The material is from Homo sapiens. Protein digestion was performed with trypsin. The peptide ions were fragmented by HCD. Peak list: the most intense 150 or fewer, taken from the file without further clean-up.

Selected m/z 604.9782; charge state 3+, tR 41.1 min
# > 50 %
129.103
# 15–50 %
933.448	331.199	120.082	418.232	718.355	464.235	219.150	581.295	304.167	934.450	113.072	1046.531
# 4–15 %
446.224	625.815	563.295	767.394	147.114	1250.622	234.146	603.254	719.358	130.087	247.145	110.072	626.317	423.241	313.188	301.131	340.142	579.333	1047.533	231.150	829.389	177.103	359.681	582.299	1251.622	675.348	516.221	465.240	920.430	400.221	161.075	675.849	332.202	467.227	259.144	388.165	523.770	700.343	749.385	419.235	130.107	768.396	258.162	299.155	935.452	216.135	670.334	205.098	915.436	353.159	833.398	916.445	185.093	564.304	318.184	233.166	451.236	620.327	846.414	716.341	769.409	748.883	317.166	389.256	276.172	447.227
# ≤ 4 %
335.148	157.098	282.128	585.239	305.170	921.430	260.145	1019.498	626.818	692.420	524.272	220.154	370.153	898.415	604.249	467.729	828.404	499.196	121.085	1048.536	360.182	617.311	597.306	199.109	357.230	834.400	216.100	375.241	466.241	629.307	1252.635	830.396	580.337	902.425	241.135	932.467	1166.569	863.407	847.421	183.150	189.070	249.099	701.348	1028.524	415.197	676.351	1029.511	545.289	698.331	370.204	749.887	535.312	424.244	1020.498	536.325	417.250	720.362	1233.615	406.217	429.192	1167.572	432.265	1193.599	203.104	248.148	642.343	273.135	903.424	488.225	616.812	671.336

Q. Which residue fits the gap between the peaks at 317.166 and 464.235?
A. With a residue mass of 147.068, phenylalanine (F) matches the gap of 147.069.

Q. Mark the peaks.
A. 147.114: y1+ +K | 234.146: y2+ +S | 331.199: y3+ +P | 418.232: y4+ +S | 581.295: y5+ +Y | 718.355: y6+ +H | 359.681: y6++ | 846.414: y7+ +Q | 933.448: y8+ +S | 467.227: y8++ | 1046.531: y9+ +I | 523.770: y9++ | 1193.599: y10+ +F | 597.306: y10++ | 1250.622: y11+ +G | 625.815: y11++ | 675.348: y12++ +V | 748.883: y13++ +F | 189.070: b2+ +GM | 317.166: b3+ +K | 464.235: b4+ +F | 620.327: b6+ +VG | 767.394: b7+ +F | 616.812: b11++ | 129.103: y1-H2O+ | 130.087: y1-NH3+ | 216.135: y2-H2O+ | 313.188: y3-H2O+ | 157.098: y3-H2O++ | 400.221: y4-H2O+ | 700.343: y6-H2O+ | 828.404: y7-H2O+ | 829.389: y7-NH3+ | 415.197: y7-NH3++ | 915.436: y8-H2O+ | 1028.524: y9-H2O+ | 1029.511: y9-NH3+ | 299.155: b3-H2O+ | 446.224: b4-H2O+ | 545.289: b5-H2O+ | 749.385: b7-H2O+ | 161.075: a2+ | 177.103: internal GF-CO | 185.093: internal SP | 205.098: internal GF | 216.100: internal SQ | 219.150: internal FV-CO | 247.145: internal FV | 260.145: internal MK | 273.135: internal HY-CO | 276.172: internal KF | 301.131: internal HY | 304.167: internal FVG | 318.184: internal GFI | 335.148: internal SQH-H2O | 353.159: internal SQH | 370.153: internal HYS-H2O | 375.241: internal KFV | 388.165: internal HYS | 417.250: internal VGFI | 429.192: internal QHY | 432.265: internal KFVG | 451.236: internal FVGF | 466.241: internal ISQH | 516.221: internal SQHY | 110.072: immonium H | 120.082: immonium F | 121.085: immonium F 13C | 130.107: y1-H2O+ 13C | 220.154: internal FV-CO 13C | 248.148: internal FV 13C | 305.170: internal FVG 13C | 332.202: y3+ 13C | 360.182: y6++ 13C | 419.235: y4+ 13C | 447.227: b4-H2O+ 13C | 465.240: b4+ 13C | 467.729: y8++ 13C | 524.272: y9++ 13C | 582.299: y5+ 13C | 617.311: b11++ 13C | 626.317: y11++ 13C | 626.818: y11++ 13C2 | 675.849: y12++ 13C | 676.351: y12++ 13C2 | 701.348: y6-H2O+ 13C | 719.358: y6+ 13C | 720.362: y6+ 13C2 | 768.396: b7+ 13C | 830.396: y7-NH3+ 13C | 847.421: y7+ 13C | 916.445: y8-H2O+ 13C | 934.450: y8+ 13C | 935.452: y8+ 13C2 | 1047.533: y9+ 13C | 1048.536: y9+ 13C2 | 1251.622: y11+ 13C | 1252.635: y11+ 13C2

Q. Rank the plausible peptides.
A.
#1 GMKFVGFISQHYSPSK | 99%

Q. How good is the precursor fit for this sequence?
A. Against the calculated m/z of 604.9749, the error is +5.5 ppm.

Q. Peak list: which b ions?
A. b2, b3, b4, b6, b7 and b11.

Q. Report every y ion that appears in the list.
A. y1, y2, y3, y4, y5, y6, y7, y8, y9, y10, y11, y12 and y13.